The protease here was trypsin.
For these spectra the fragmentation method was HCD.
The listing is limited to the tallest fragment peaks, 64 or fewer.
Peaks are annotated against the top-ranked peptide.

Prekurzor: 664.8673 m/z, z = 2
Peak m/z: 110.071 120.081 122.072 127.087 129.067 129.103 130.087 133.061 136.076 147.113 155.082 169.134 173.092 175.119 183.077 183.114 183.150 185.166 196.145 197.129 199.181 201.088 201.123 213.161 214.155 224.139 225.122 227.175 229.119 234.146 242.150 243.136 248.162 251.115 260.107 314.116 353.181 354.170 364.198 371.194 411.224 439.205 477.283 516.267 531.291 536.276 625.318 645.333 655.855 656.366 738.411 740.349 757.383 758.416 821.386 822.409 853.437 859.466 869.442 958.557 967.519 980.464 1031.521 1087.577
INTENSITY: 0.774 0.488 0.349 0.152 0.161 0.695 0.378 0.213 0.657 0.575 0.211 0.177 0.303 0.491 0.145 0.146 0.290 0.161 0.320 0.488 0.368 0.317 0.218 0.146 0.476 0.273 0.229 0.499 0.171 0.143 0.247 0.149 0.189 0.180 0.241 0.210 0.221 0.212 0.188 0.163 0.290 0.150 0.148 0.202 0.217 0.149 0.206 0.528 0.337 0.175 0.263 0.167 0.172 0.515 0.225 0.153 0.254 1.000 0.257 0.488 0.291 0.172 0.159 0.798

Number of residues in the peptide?
Number of residues: 12.

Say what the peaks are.
y1 = 175.119; a2 = 214.155; b2-H2O = 224.139; b2-NH3 = 225.122; b2 = 242.150; b3-H2O = 353.181; b3-NH3 = 354.170; b3 = 371.194; y5 = 531.291; y6 = 645.333; p-H2O++ = 655.855; y7 = 758.416; y8 = 859.466; y10 = 1087.577

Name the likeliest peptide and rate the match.
QLEVTINGIGER (prob. 90%)

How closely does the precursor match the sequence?
The theoretical m/z is 664.8621, which gives an error of +7.9 ppm.